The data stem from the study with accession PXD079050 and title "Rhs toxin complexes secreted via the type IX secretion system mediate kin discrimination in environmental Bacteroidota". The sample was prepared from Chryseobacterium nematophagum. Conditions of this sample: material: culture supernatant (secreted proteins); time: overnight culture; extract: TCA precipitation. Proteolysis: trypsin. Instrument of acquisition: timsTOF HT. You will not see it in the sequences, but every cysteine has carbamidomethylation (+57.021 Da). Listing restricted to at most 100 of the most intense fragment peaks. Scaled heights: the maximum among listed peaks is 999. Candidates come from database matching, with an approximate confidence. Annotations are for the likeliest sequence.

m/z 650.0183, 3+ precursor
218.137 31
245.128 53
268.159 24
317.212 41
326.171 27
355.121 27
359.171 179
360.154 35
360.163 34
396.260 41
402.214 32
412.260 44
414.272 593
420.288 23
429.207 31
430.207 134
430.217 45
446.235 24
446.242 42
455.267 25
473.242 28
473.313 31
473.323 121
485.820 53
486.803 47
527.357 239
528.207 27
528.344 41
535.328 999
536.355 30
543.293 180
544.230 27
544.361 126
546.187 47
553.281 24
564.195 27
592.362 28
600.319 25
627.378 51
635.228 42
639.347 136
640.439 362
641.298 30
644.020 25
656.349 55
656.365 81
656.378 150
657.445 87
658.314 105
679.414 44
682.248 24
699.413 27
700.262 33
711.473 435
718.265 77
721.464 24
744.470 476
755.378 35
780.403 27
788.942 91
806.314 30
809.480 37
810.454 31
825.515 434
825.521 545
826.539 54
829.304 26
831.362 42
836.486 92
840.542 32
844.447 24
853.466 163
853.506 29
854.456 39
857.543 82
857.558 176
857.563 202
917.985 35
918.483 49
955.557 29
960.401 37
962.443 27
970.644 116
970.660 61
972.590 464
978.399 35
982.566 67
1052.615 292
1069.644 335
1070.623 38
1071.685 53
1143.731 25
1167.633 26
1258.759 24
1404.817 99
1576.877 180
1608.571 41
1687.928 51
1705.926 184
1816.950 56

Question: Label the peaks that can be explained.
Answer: 744.470 y7, 1705.926 y16, 1576.877 y15, 857.558 y8, 853.466 y16(2+), 544.361 y5, 473.323 y4, 970.644 y9, 1404.817 y13, 788.942 y15(2+), 657.445 y6, 1816.950 y17-H2O, 485.820 y9(2+), 1071.685 y10, 1687.928 y16-H2O, 918.483 y17(2+) M+1, 960.401 b9-H2O, 917.985 y17(2+), 978.399 b9, 840.542 y8-NH3, 536.355 y10(2+), 806.314 b7, 544.230 b5, 644.020 parent-H2O(3+), 844.447 y16-H2O(2+)

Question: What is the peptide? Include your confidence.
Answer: LEEGDFDATILSLAGIKR
Probability correct: 99%
Likely also present: DLPFNAILPVAK, charge 2, m/z 649.38; its peaks: 326.171 b3, 414.272 y4, 473.242 b4, 527.357 y5, 640.439 y6, 825.521 y8, 972.590 y9, 1069.644 y10